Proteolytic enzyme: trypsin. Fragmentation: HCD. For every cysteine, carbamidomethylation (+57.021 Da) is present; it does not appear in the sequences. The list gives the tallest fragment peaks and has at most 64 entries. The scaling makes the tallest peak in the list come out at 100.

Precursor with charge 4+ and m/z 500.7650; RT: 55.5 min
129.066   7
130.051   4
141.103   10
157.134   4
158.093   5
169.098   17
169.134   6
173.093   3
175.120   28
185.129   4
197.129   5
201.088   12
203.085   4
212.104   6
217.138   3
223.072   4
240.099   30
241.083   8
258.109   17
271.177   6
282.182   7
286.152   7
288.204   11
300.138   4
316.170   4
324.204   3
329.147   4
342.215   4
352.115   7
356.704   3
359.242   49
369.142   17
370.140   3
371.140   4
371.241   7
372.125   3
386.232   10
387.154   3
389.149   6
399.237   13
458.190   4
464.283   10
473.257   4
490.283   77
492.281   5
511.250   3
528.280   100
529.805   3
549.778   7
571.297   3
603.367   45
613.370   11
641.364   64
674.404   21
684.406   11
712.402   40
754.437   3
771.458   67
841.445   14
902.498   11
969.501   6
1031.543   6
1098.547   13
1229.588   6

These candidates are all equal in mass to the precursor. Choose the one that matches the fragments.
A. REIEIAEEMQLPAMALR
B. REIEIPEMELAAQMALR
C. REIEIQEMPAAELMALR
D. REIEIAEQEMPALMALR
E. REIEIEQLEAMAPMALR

Option D, REIEIAEQEMPALMALR.

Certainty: almost certain, 99%
Annotated peaks: 141.103 [internal PA-CO] | 157.134 [internal IA-CO] | 158.093 [y1-NH3] | 169.098 [internal PA] | 173.093 [internal AE-CO] | 175.120 [y1] | 185.129 [internal IA] | 201.088 [internal AE] | 203.085 [internal MA] | 240.099 [internal EQ-H2O] | 258.109 [internal EQ] | 271.177 [y2-NH3] | 282.182 [internal PAL] | 286.152 [b2] | 288.204 [y2] | 300.138 [internal MPA] | 316.170 [internal ALM] | 329.147 [internal AEQ] | 342.215 [y3-NH3] | 356.704 [b6^2] | 359.242 [y3] | 369.142 [internal EQE-H2O] | 371.140 [internal QEM-H2O] | 371.241 [a3] | 386.232 [y7^2] | 387.154 [internal EQE] | 389.149 [internal QEM] | 399.237 [b3] | 458.190 [internal AEQE] | 473.257 [y4-NH3] | 490.283 [y4] | 511.250 [b4-NH3] | 528.280 [b4] | 549.778 [b9^2] | 571.297 [y10-H2O^2] | 603.367 [y5] | 613.370 [a5] | 641.364 [b5] | 674.404 [y6] | 684.406 [a6] | 712.402 [b6] | 754.437 [y7-NH3] | 771.458 [y7] | 841.445 [b7] | 902.498 [y8] | 969.501 [b8] | 1031.543 [y9] | 1098.547 [b9] | 1229.588 [b10]